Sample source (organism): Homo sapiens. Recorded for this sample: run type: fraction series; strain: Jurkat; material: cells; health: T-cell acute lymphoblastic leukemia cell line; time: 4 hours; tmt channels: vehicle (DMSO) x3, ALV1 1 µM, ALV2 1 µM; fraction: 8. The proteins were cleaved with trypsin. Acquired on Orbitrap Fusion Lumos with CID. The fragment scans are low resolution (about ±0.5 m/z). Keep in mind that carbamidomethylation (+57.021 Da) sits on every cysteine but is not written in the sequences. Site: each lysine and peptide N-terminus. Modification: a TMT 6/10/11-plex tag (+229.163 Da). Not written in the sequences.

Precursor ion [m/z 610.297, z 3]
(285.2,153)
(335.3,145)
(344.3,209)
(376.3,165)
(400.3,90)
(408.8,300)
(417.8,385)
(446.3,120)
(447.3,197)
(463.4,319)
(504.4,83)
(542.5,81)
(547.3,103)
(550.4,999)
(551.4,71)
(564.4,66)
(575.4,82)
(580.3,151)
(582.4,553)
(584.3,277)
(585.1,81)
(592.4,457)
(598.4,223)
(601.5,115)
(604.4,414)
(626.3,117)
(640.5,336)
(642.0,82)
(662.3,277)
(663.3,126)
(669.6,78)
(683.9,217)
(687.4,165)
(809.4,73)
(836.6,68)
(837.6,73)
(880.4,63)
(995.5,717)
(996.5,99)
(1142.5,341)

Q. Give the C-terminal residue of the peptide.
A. K = lysine.

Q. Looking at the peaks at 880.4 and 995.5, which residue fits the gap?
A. Here the gap is 115.1, a match for aspartate (D) with its residue mass of 115.0.

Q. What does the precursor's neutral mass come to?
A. 1827.869 Da; that is (m/z − 1.00728) times 3.

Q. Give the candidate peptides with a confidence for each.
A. SDDDFADFHSSK
Confidence: 99%

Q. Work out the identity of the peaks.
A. 550.4 [y3], 995.5 [b7], 604.4 [parent-H2O(3+)], 417.8 [y5(2+)], 1142.5 [b8], 640.5 [b9(2+)], 463.4 [y2], 584.3 [y8(2+)], 662.3 [b4], 683.9 [b10(2+)], 344.3 [y4(2+)], 376.3 [y1], 687.4 [y4], 663.3 [b4 isotope], 446.3 [y2-NH3], 547.3 [b3], 996.5 [b7 isotope], 642.0 [y9(2+)], 575.4 [y8-H2O(2+)], 809.4 [b5], 551.4 [y3 isotope], 880.4 [b6]

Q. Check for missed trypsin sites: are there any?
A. No missed sites.

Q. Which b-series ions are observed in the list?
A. b3, b4, b5, b6, b7, b8, b9 and b10.